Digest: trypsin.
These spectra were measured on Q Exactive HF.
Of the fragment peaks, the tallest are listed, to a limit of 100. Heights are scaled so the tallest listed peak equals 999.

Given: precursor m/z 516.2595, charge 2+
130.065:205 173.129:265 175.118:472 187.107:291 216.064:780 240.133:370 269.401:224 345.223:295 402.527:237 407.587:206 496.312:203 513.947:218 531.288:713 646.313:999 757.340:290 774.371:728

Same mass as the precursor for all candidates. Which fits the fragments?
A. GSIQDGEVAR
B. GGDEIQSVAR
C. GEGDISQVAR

The answer is A, GSIQDGEVAR.

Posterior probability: 99%
Interpreted peaks:
175.12 → y1
345.22 → y3
531.29 → y5
646.31 → y6
774.37 → y7
757.34 → y7-NH3
240.13 → b3-H2O